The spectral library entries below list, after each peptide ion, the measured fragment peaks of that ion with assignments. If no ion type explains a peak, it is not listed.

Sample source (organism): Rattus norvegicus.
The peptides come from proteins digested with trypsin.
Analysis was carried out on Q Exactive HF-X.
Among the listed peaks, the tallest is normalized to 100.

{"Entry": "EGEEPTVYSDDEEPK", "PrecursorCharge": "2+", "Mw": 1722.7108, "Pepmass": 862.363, "mz": [244.170,298.100,316.110,355.200,373.210,417.160,427.150,445.160,484.240,502.250,617.270,625.250,640.290,724.310,732.300,742.330,801.320,819.340,982.400,1081.470,1182.520,1261.550,1279.570,1408.630], "intensity": [64.6,48.8,36.9,15.8,7.3,6.0,17.1,11.5,7.0,18.9,20.6,4.5,18.8,3.7,9.4,4.4,4.1,49.4,100.0,32.6,26.2,11.8,90.2,5.5], "ann": ["y(2)","b(3)-H2O","b(3)","y(3)-H2O","y(3)","a(4)","b(4)-H2O","b(4)","y(4)-H2O","y(4)","y(5)","b(6)-H2O","y(11)++","b(7)-H2O","y(6)","b(7)","y(7)-H2O","y(7)","y(8)","y(9)","y(10)","y(11)-H2O","y(11)","y(12)"]}
Match confidence: very strong, 98%

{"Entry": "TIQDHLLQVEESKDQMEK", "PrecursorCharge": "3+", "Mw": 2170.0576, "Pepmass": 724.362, "mz": [215.140,229.120,242.150,251.150,258.140,276.160,366.180,375.130,381.150,407.200,433.210,466.250,475.260,488.720,518.230,535.250,553.250,562.250,595.280,650.280,680.370,708.370,718.350,778.370,821.450,857.430,865.410,914.930,949.510,969.960,970.460,976.440,978.970,994.450,1048.570,1123.480,1222.560,1350.620,1463.690,1464.700], "intensity": [73.3,27.1,91.0,35.5,56.3,33.6,46.0,21.8,49.5,30.4,21.8,25.6,21.9,22.4,40.2,58.4,23.3,21.4,63.4,77.6,24.9,78.9,59.9,29.7,81.0,40.7,95.3,38.5,97.2,48.0,73.6,23.1,30.0,83.9,25.6,100.0,46.0,30.1,21.3,33.1], "ann": ["b(2)","int. VE","int. IQ","int. HL","y(2)-H2O","y(2)","int. DHL","int. DQM","int. QDH","y(3)","y(7)++","b(8)-H2O++","b(8)++","y(8)-H2O++","y(4)-NH3","y(4)","y(9)-H2O++","y(9)++","b(5)","y(5)","a(6)","b(6)","parent-H2O+++","y(6)","b(7)","y(14)++","y(7)","y(15)++","b(8)","y(16)-H2O++","y(16)-NH3++","y(8)-H2O","y(16)++","y(8)","b(9)","y(9)","y(10)","y(11)","y(12)","y(12) isotope"]}
Match confidence: very strong, 99%